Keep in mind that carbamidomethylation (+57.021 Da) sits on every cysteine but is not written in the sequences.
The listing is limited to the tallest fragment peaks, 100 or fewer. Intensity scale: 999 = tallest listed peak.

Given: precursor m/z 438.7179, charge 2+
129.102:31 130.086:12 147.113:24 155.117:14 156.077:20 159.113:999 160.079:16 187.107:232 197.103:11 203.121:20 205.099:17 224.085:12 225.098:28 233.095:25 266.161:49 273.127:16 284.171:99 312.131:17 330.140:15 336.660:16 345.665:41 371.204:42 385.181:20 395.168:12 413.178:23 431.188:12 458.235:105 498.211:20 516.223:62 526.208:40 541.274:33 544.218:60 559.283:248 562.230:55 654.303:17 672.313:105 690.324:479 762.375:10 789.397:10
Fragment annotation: y1-H2O at 129.10; y1-NH3 at 130.09; y1 at 147.11; a2 at 159.11; b2 at 187.11; SH-CO internal at 197.10; MT-CO internal at 205.10; SH internal at 225.10; MT internal at 233.10; y2-H2O at 266.16; y2 at 284.17; SSH internal at 312.13; y6-H2O^2 at 336.66; y6^2 at 345.67; y3 at 371.20; TSSH internal at 413.18; y4 at 458.24; y5-H2O at 541.27; y5 at 559.28; y6-H2O at 672.31; y6 at 690.32; y7 at 789.40
First choice: SVMTSSHK 99%
Mass error: +4.7 ppm
Share of listed intensity explained: 86%
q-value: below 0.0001
Source protein: Talin-1 isoform X1 (LOC113499982, A0A7E5W6Y1)
Taxon: Trichoplusia ni
Observed mass: 875.421 Da

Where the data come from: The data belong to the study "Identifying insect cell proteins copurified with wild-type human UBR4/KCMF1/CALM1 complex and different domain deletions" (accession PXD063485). The sample is from Trichoplusia ni. Sample details: strain: High Five cells; material: purified recombinant human UBR4/KCMF1/CALM1 complex with copurified insect proteins; extract: HisTrap affinity and size-exclusion purification. Protein cleavage by trypsin. The instrument was Orbitrap Exploris 480, and the fragmentation method was HCD.